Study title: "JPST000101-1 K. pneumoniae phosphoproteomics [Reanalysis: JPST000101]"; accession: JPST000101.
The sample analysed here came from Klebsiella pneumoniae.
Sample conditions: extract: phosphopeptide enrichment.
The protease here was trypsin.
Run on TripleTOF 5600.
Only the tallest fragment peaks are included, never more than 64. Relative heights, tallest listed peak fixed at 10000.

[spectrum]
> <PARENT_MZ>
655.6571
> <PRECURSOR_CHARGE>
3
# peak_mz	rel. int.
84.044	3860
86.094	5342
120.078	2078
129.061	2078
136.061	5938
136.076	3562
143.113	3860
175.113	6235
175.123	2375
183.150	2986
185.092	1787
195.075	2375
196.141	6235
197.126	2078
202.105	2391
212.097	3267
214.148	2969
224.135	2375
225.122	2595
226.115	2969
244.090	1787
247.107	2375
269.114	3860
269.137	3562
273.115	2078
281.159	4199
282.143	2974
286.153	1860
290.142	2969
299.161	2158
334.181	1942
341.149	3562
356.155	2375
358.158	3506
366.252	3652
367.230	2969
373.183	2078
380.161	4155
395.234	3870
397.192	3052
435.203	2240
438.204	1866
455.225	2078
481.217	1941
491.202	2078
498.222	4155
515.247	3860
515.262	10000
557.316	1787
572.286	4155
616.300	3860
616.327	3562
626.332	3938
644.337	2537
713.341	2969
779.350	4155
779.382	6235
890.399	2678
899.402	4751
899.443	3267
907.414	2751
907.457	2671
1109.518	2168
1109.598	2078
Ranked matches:
- QIGIYSPNGQQYTPQDR, 0.90
Molecular formula: C85H129N25O29; Error: +5.4 ppm; Explained intensity: 34%; Backbone bonds with an ion: 5 of 16; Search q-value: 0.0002; Precursor neutral mass: 1963.949 Da
Peak labels: 84.044 is imm(Q-NH3), 86.094 is imm(L/I), 136.076 is imm(Y), 224.135 is b2-H2O+, 225.122 is b2-NH3+, 273.115 is y2-NH3+, 281.159 is b3-H2O+, 282.143 is b3-NH3+, 290.142 is y2+, 356.155 is int(SPNG), 395.234 is b4-NH3+, 498.222 is y4-NH3+, 515.262 is y4+, 557.316 is b5-H2O+, 616.300 is y5+, 644.337 is b6-H2O+, 779.382 is y6+, 890.399 is y7-NH3+, 907.414 is y7+